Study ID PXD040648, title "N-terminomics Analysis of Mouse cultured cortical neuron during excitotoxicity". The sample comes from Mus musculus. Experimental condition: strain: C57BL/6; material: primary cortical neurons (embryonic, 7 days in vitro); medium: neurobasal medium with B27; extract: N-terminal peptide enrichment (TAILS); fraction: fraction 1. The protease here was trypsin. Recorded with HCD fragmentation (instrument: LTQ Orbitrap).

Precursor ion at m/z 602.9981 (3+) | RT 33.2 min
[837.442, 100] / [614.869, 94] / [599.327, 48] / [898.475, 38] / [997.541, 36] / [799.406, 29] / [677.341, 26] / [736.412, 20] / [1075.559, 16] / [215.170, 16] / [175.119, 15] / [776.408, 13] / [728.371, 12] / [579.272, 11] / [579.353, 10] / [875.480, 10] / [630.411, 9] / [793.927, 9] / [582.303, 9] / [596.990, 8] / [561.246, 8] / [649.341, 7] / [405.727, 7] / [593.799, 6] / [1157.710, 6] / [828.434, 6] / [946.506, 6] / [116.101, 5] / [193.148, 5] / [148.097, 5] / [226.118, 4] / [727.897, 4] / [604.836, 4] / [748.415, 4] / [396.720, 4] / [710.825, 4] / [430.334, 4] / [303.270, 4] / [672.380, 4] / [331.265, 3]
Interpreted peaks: y_15++ 837.442; y_11++ 614.869; y_5+ 599.327; y_8+ 898.475; y_9+ 997.541; y_7+ 799.406; y_13++ 736.412; y_1+ 175.119; y_6+ 728.371; y_10++ 579.353; y_14++ 793.927; y_5-NH3+ 582.303; parent-H2O+++ 596.990; b_5-H2O+ 561.246; b_7++ 405.727; y_15-H2O++ 828.434; a_2+ 193.148; internal-PQ 226.118; y_13-NH3++ 727.897; b_11++ 604.836; b_7-H2O++ 396.720; internal-AK(+32.06)VV 430.334; y_12++ 672.380; internal-AK(+32.06)V 331.265
Peptide matches:
1. (+32.06)-TSDQDAK(+32.06)VVAEPQAQR (prob. 90%)
Mods: a deuterated dimethyl label on the N-terminus and a deuterated dimethyl label on K7
Calculated monoisotopic mass: 1805.9723 Da
Precursor error: +0.1 ppm
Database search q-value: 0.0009
From protein: La-related protein 4B (Larp4b, Q6A0A2)
Neutral mass: 1805.972 Da